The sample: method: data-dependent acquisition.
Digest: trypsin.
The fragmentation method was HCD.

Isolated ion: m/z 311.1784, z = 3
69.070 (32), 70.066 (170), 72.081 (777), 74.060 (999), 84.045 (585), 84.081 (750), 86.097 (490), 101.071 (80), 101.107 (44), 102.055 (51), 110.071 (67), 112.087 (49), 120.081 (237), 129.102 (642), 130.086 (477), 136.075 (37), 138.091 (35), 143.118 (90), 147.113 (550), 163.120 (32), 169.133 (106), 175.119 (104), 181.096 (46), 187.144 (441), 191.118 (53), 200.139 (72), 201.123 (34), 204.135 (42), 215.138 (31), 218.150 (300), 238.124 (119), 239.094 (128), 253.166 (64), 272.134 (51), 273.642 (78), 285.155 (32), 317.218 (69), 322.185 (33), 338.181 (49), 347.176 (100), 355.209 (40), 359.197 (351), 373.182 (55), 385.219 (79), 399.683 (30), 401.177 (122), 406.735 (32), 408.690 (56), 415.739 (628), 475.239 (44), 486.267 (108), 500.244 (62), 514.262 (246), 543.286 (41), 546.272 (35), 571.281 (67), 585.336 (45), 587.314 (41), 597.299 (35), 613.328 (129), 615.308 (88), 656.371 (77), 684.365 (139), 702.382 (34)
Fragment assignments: 72.08 (imm V), 74.06 (y1²⁺), 84.05 (imm E-H2O), 84.08 (imm K-NH3), 86.10 (imm L/I), 101.11 (imm K), 102.06 (imm E), 112.09 (imm R-NH3), 129.10 (y1-H2O), 130.09 (y1-NH3), 147.11 (y1), 187.14 (a2), 200.14 (y2-H2O), 201.12 (y2-NH3), 215.14 (b2), 218.15 (y2), 272.13 (int(RD)), 317.22 (y3), 359.20 (y6²⁺), 385.22 (int(LRD)), 401.18 (int(RDE)), 406.74 (y7-H2O²⁺), 415.74 (y7²⁺), 486.27 (b4), 500.24 (int(RDEV)), 514.26 (int(LRDE)), 587.31 (a5), 597.30 (b5-H2O), 615.31 (b5)
Candidate: TLRDEVAK (0.99)
Molecular formula: C39H70N12O14
Precursor mass error: -0.1 ppm
Neutral mass: 930.513 Da